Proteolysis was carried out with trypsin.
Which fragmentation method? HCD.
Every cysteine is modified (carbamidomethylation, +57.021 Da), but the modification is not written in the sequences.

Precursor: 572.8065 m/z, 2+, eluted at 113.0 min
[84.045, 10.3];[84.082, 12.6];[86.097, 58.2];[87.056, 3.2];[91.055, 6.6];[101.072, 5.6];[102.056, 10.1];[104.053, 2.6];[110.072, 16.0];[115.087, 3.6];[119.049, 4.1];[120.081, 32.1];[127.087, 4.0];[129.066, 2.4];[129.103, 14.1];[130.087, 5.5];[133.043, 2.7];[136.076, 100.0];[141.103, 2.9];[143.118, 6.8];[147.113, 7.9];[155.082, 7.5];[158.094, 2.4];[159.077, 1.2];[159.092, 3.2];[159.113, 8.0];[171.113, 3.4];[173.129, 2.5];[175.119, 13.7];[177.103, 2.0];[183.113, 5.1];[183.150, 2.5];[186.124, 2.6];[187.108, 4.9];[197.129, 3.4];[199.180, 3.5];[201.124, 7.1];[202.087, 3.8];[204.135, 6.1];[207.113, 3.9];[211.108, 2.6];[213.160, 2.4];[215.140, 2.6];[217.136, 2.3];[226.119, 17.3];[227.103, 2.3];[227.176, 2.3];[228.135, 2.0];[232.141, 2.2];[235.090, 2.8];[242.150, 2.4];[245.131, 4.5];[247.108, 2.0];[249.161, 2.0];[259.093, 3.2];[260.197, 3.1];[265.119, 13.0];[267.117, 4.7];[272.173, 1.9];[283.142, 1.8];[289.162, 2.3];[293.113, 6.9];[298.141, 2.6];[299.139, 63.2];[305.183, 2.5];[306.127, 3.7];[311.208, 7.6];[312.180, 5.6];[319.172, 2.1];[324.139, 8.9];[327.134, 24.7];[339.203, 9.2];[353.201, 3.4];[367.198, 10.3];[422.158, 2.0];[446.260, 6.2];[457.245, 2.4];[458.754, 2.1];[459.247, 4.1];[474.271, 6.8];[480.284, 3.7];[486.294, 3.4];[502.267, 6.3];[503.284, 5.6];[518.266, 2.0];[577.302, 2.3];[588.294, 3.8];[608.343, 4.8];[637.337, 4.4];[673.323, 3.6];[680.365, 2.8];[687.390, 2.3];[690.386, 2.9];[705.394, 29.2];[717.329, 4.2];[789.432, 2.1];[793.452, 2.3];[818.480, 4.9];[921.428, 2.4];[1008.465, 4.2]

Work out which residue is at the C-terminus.
It is lysine (K).

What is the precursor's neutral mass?
1143.598 Da, where the mass equals 2 times (m/z − 1.00728).

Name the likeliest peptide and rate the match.
YYIPGALYGK
Confidence: very strong, 99%
Could also be: none found

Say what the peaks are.
147.11 -> y1; 204.14 -> y2; 367.20 -> y3; 480.28 -> y4; 608.34 -> y6; 705.39 -> y7; 353.20 -> y7 2+; 818.48 -> y8; 327.13 -> b2; 129.10 -> y1-H2O; 130.09 -> y1-NH3; 186.12 -> y2-H2O; 187.11 -> y2-NH3; 299.14 -> a2; 101.07 -> GA-CO internal; 127.09 -> PG-CO internal; 129.07 -> GA internal; 155.08 -> PG internal; 226.12 -> PGA internal; 242.15 -> GAL internal; 339.20 -> IPGA internal; 502.27 -> PGALY internal; 84.08 -> imm(K-NH3); 86.10 -> imm(L/I); 136.08 -> imm(Y)